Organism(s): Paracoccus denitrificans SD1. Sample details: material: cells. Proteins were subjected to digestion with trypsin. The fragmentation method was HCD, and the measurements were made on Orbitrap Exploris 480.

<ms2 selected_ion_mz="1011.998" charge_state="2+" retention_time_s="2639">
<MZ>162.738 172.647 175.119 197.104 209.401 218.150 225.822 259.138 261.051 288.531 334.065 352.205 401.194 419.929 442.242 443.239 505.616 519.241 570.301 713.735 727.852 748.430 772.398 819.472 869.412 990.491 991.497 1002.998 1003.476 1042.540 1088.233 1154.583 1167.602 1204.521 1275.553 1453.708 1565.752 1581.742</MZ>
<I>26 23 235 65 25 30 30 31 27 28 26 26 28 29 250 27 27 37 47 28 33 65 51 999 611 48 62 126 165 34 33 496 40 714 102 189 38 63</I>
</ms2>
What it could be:
1) GRVEQPSDYGDAPYVITR, 0.90
Mods: none | Molecular formula: C88H135N25O30 | Backbone bonds with an ion: 6 of 17 | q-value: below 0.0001 | Measured neutral mass: 2021.981 Da | Order not shown by the fragments: G1-E4, P6-D8, Y9-D11, P13-T17
Peak labels: 819.472 -> y7, 1204.521 -> b11, 869.412 -> b8, 1154.583 -> y10, 442.242 -> b4, 175.119 -> y1, 1453.708 -> y13, 1003.476 -> prec-NH3^2, 1002.998 -> prec-H2O^2, 1275.553 -> b12, 748.430 -> y6, 197.104 -> b2-NH3, 1581.742 -> y14, 570.301 -> b5, 259.138 -> y2-NH3